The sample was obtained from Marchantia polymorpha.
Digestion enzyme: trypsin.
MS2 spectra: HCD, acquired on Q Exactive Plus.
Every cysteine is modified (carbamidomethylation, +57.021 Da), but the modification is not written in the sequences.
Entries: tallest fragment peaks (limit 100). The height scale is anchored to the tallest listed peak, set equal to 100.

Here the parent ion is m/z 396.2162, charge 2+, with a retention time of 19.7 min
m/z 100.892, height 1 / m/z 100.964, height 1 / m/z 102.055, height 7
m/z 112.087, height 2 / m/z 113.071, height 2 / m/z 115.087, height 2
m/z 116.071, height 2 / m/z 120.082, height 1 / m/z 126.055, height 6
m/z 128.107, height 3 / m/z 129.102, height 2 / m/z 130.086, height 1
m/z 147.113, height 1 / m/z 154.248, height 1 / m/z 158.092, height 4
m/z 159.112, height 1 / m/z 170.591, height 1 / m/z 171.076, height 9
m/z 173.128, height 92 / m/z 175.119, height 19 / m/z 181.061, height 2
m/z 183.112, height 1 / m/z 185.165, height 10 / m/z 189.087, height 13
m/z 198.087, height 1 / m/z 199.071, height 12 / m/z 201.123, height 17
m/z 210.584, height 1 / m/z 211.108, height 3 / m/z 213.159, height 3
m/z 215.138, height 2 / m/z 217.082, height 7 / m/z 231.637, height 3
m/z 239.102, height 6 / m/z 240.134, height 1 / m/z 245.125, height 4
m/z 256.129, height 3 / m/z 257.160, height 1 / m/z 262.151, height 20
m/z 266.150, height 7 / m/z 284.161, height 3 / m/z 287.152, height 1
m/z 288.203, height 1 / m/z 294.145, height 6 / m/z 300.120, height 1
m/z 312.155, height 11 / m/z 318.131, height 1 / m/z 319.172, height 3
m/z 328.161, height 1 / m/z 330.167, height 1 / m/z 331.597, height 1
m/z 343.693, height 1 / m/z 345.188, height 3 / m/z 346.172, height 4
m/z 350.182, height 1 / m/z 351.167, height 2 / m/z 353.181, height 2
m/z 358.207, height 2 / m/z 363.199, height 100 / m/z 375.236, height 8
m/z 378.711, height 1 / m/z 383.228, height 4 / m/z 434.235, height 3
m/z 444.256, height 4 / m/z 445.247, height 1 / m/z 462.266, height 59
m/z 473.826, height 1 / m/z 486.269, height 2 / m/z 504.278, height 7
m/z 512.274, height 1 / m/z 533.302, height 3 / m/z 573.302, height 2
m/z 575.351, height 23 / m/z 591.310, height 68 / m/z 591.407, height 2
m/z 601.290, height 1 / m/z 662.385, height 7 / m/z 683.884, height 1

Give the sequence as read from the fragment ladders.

The uncharged mass of the precursor at m/z 396.2162 (2+) is 790.418 Da.

y ladder from the C-terminus, baseline water + proton = 19.018:
y1 175.119: +156.101 = R
y2 262.151: +87.032 = S
y3 363.199: +101.048 = T
y4 462.266: +99.067 = V
y5 575.351: +113.085 = L/I
y6 662.385: +87.034 = S
Gap from the last y ion to MH+: 129.04 = E

b series read N-terminus first; origin at a proton (1.007):
b2 217.082: +216.075 = perhaps D + T, or E + S (order unknown)
b3 330.167: +113.085 = L/I

Answer: the peptide is ESLVTSR, with calculated mass 790.418 Da. The ladders do not distinguish L from I.

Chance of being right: 99%
Labelled peaks: 102.055 a1; 112.087 imm R-NH3; 158.092 y1-NH3; 173.128 int(SL-CO); 175.119 y1; 183.112 int(SL-H2O); 185.165 int(LV-CO); 189.087 a2; 199.071 b2-H2O; 201.123 int(SL); 213.159 int(LV); 217.082 b2; 231.637 y4 2+; 245.125 y2-NH3; 262.151 y2; 312.155 b3-H2O; 330.167 b3; 345.188 y3-H2O; 346.172 y3-NH3; 363.199 y3; 444.256 y4-H2O; 462.266 y4; 512.274 b5-H2O; 575.351 y5; 662.385 y6